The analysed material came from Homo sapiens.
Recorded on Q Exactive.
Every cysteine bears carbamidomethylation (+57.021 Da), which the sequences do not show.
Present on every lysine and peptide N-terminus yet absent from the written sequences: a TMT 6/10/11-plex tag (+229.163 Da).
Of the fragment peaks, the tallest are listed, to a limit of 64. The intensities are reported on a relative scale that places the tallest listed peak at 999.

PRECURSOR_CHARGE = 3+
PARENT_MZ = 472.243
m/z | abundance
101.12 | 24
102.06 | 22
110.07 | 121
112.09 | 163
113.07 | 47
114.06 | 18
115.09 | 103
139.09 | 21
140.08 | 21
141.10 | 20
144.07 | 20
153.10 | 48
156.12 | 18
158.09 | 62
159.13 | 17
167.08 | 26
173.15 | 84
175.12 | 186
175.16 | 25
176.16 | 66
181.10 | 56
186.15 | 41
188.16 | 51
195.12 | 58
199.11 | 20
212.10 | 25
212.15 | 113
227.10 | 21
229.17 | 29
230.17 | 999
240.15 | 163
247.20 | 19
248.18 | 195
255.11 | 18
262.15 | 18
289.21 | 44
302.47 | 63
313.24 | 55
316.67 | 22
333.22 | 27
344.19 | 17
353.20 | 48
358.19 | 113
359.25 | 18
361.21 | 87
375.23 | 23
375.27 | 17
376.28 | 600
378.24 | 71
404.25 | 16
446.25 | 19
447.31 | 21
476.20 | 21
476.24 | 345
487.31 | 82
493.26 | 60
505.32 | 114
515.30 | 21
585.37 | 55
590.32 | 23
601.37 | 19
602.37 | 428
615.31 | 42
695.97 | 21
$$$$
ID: MDRT(ph)PEK [0.90]
Share of listed intensity explained: 56%
Backbone bonds with an ion: 6 of 6
Fragment annotation: 376.28 y1 +K | 505.32 y2 +E | 602.37 y3 +P | 361.21 b1 +M | 476.24 b2 +D | 316.67 b3^2 +R | 359.25 y1-NH3 | 487.31 y2-H2O | 615.31 b3-NH3 | 358.19 b4-H3PO4^2 | 333.22 a1 | 102.06 Imm-E | 112.09 Imm-R-NH3 | 230.17 cleaved tag